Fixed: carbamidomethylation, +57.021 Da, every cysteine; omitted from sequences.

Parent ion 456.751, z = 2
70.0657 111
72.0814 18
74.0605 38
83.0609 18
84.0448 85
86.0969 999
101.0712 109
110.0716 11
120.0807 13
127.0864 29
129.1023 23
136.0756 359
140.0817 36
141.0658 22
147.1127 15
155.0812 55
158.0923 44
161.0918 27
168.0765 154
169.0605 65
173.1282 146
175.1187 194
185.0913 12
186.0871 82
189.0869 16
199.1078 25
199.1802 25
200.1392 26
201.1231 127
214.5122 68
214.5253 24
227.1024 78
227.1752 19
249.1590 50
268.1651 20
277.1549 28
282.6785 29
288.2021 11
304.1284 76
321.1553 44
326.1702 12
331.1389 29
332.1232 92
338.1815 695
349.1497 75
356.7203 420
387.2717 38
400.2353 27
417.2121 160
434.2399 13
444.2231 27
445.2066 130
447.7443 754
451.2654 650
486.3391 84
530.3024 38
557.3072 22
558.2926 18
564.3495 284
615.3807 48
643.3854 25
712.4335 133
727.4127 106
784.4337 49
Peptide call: QGYLIYR
Match confidence: very strong, 99%
Monoisotopic mass: 911.4865 Da; Share of listed intensity explained: 72%; Bond coverage: 6 of 6; Protein's organism: Cryptococcus neoformans; Observed mass: 911.487 Da
Identified fragments: [(84.0448, "immonium Q-NH3"), (86.0969, "immonium L/I"), (101.0712, "a1"), (136.0756, "immonium Y"), (158.0923, "a2"), (168.0765, "b2-H2O"), (169.0605, "b2-NH3"), (175.1187, "y1"), (186.0871, "b2"), (199.1802, "internal LI-CO"), (227.1752, "internal LI"), (249.1590, "internal YL-CO"), (277.1549, "internal YL"), (282.6785, "y4²⁺"), (321.1553, "a3"), (331.1389, "b3-H2O"), (332.1232, "b3-NH3"), (338.1815, "y2"), (349.1497, "b3"), (434.2399, "y3-NH3"), (444.2231, "b4-H2O"), (445.2066, "b4-NH3"), (447.7443, "precursor-H2O²⁺"), (451.2654, "y3"), (557.3072, "b5-H2O"), (558.2926, "b5-NH3"), (564.3495, "y4"), (727.4127, "y5"), (784.4337, "y6")]

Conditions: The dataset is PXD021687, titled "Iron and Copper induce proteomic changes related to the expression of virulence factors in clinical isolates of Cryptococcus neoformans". The sample was obtained from Cryptococcus neoformans VNI. The sample: strain: clinical isolate 2807 (VNI); material: cytoplasmic protein extract of yeast cells; medium: minimal medium. Digested with trypsin. Mass spectrometer used: Q Exactive HF.